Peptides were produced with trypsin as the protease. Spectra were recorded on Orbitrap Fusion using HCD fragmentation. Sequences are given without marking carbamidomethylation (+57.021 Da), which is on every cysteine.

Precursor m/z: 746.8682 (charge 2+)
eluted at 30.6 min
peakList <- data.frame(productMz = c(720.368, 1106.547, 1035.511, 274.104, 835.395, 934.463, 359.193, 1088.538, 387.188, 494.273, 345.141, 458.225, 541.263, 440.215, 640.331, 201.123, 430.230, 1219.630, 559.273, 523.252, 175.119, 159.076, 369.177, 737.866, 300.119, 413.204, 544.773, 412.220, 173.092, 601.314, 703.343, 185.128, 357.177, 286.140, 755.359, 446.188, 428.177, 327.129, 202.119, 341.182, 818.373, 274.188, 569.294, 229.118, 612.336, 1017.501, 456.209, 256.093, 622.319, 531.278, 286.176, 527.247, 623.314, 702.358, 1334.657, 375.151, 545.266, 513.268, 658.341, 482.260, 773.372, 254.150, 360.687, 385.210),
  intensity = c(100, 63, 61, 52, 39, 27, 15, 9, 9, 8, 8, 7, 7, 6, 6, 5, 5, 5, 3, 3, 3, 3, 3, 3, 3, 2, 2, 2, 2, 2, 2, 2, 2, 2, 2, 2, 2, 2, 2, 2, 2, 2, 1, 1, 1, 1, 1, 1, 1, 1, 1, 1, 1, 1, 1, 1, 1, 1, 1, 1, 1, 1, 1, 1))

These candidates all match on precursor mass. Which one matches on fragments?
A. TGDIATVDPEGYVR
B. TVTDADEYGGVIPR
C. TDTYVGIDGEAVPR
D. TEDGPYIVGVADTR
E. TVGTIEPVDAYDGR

Option: A; peptide: TGDIATVDPEGYVR. Per candidate, the matched b and y ions number 18 for A, 2 for B, 1 for C, 2 for D and 4 for E.

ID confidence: 0.99
Marked peaks: y6 720.37 | y10 1106.55 | y9 1035.51 | b3 274.10 | y7 835.40 | y8 934.46 | a4 359.19 | y10-H2O 1088.54 | b4 387.19 | y4 494.27 | b5 458.23 | b6-H2O 541.26 | b5-H2O 440.22 | b7-H2O 640.33 | int(TV) 201.12 | a5 430.23 | y11 1219.63 | b6 559.27 | y1 175.12 | b2 159.08 | b4-H2O 369.18 | precursor-H2O(2+) 737.87 | int(TVDP) 413.20 | y10-H2O(2+) 544.77 | int(AT) 173.09 | y11-H2O(2+) 601.31 | y6-NH3 703.34 | int(IA) 185.13 | int(GDIA) 357.18 | int(GDI) 286.14 | b8-H2O 755.36 | y7-NH3 818.37 | y2 274.19 | int(DI) 229.12 | y9-H2O 1017.50 | b3-H2O 256.09 | a6 531.28 | int(IAT) 286.18 | y5 623.31 | y6-H2O 702.36 | y12 1334.66 | y10-NH3(2+) 545.27 | b7 658.34 | b8 773.37